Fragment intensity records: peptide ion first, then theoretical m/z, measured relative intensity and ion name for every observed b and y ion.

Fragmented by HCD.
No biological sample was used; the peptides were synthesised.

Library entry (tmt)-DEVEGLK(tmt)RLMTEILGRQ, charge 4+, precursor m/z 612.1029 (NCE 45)
  moz:147.076 | h:42 | ion:y1
  moz:345.197 | h:50 | ion:b1
  moz:360.199 | h:28 | ion:y3
  moz:462.610 | h:10 | ion:b8^3+
  moz:473.283 | h:42 | ion:y4
  moz:474.240 | h:100 | ion:b2
  moz:573.308 | h:55 | ion:b3
  moz:586.367 | h:34 | ion:y5
  moz:615.361 | h:33 | ion:b7^2+
  moz:620.682 | h:37 | ion:b12^3+
  moz:701.072 | h:9 | ion:y16^3+
  moz:702.351 | h:43 | ion:b4
  moz:715.078 | h:14 | ion:b15^3+
  moz:715.410 | h:48 | ion:y6
  moz:759.372 | h:43 | ion:b5
  moz:815.474 | h:9 | ion:b10^2+
  moz:816.457 | h:33 | ion:y7
  moz:872.456 | h:12 | ion:b6
  moz:930.519 | h:9 | ion:b12^2+
  moz:947.498 | h:14 | ion:y8
  moz:1060.582 | h:13 | ion:y9

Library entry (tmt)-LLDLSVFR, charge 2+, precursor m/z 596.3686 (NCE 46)
  moz:175.119 | h:71 | ion:y1
  moz:322.187 | h:12 | ion:y2
  moz:343.254 | h:35 | ion:b1
  moz:421.256 | h:6 | ion:y3
  moz:456.338 | h:17 | ion:b2
  moz:508.288 | h:8 | ion:y4
  moz:571.365 | h:100 | ion:b3
  moz:621.372 | h:61 | ion:y5
  moz:684.449 | h:28 | ion:b4
  moz:736.399 | h:7 | ion:y6
  moz:771.481 | h:28 | ion:b5
  moz:849.483 | h:7 | ion:y7
  moz:870.550 | h:2 | ion:b6

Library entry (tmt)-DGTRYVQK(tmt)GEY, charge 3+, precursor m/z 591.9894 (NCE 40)
  moz:182.081 | h:19 | ion:y1
  moz:330.187 | h:33 | ion:b4^2+
  moz:345.197 | h:52 | ion:b1
  moz:402.219 | h:10 | ion:b2
  moz:503.266 | h:19 | ion:b3
  moz:525.282 | h:5 | ion:b7^2+
  moz:636.351 | h:10 | ion:y8^2+
  moz:715.385 | h:100 | ion:y10^2+
  moz:725.403 | h:38 | ion:y4
  moz:822.431 | h:5 | ion:b5
  moz:853.462 | h:33 | ion:y5
  moz:952.530 | h:14 | ion:y6
  moz:1049.558 | h:10 | ion:b7
  moz:1115.593 | h:14 | ion:y7

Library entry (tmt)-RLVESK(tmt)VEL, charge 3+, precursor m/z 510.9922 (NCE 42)
  moz:132.102 | h:53 | ion:y1
  moz:193.639 | h:96 | ion:b1^2+
  moz:250.181 | h:29 | ion:b2^2+
  moz:261.145 | h:10 | ion:y2
  moz:299.716 | h:8 | ion:b3^2+
  moz:364.237 | h:63 | ion:b4^2+
  moz:386.271 | h:49 | ion:b1
  moz:407.753 | h:24 | ion:b5^2+
  moz:586.382 | h:100 | ion:b6^2+
  moz:598.424 | h:14 | ion:b3
  moz:700.437 | h:16 | ion:b8^2+
  moz:717.471 | h:35 | ion:y4
  moz:727.466 | h:31 | ion:b4
  moz:804.503 | h:33 | ion:y5
  moz:814.498 | h:57 | ion:b5
  moz:933.545 | h:18 | ion:y6